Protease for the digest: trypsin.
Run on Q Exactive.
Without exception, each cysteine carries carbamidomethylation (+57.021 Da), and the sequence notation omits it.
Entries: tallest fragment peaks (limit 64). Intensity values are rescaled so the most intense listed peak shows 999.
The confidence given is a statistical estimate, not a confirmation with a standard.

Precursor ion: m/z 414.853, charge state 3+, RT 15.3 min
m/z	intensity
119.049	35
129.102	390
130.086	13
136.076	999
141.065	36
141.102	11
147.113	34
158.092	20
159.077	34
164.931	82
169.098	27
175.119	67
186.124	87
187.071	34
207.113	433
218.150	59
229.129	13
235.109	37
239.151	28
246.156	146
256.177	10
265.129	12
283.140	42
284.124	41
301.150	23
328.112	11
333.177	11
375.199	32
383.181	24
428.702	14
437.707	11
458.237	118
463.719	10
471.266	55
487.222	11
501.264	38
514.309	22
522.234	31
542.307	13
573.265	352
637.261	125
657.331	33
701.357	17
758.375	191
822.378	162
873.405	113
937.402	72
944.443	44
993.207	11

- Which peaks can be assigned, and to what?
  175.119,y1
246.156,y2
375.199,y3
522.234,y4
637.261,y5
383.181,y6++
822.378,y7
937.402,y8
235.109,b2
158.092,y1-NH3
229.129,y2-NH3
458.237,y4-CH4SO
573.265,y5-CH4SO
701.357,y6-CH4SO
758.375,y7-CH4SO
873.405,y8-CH4SO
944.443,y9-CH4SO
207.113,a2
159.077,internal AD-CO
186.124,internal GK
187.071,internal AD
301.150,internal DGK
136.076,immonium Y

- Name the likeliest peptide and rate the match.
  AYADGKDM[+15.9949]EAR (prob. 0.99)
Probably co-isolated: VRTNADSPADAK, 3+, precursor 415.55. Ions: y1 147.113, y2 218.150, b2 256.177, y3 333.177, b4 471.266, y5 501.264, b5 542.307, b6 657.331